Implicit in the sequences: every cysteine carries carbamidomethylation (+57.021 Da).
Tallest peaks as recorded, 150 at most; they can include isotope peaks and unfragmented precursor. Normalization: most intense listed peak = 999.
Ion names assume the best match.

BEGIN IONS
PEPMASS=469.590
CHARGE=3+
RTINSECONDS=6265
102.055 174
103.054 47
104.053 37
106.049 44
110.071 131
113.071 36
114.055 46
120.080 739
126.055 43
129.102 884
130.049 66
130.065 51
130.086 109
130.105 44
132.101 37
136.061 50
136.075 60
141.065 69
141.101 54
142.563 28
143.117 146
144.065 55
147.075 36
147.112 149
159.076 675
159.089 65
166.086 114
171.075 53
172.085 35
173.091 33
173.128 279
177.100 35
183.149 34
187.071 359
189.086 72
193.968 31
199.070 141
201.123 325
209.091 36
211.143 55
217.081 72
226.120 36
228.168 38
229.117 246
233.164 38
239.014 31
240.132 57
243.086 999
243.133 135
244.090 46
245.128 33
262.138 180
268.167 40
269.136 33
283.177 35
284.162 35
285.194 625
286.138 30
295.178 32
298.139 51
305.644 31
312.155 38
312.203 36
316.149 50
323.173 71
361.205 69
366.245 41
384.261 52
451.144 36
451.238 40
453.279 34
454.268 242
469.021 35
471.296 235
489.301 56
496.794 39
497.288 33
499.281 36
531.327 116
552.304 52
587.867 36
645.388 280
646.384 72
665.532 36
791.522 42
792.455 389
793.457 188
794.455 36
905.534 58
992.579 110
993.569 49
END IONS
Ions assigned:
ion	m/z
y1 +K	147.112
y2 +D	262.138
y3 +V	361.205
y4 +K	489.301
y6 +GV	645.388
y7 +F	792.455
y8 +I	905.534
y8++	453.279
y9 +S	992.579
y9++	496.794
b2 +DA	187.071
b3 +V	286.138
y1-H2O	129.102
y1-NH3	130.086
y4-H2O	471.296
y10-H2O++	552.304
a2	159.076
internal VES-H2O	298.139
internal VES	316.149
internal GVKV	384.261
immonium E	102.055
immonium F	120.080
y7 iso1	793.457
y7 iso2	794.455
Best hit: DAVESIFGVKVDK, 99%
Calculated mass: 1405.7453 Da | Share of listed intensity explained: 46% | Backbone bonds with an ion: 10 of 12 | Source protein: Large ribosomal subunit protein uL23 (rplW, P42924) | Position in protein: 41-53 | Organism: Bacillus subtilis | Precursor neutral mass: 1405.748 Da | Order not shown by the fragments: D1-A2, G8-V9

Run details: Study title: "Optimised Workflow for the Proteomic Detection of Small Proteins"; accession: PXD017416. Organism of origin: Bacillus subtilis subsp. subtilis str. 168. Conditions of this sample: strain: 168 trp+; material: cells (intracellular proteins); extract: Lys-C digest; method: Q Exactive, HCD. The peptide ions were fragmented by HCD.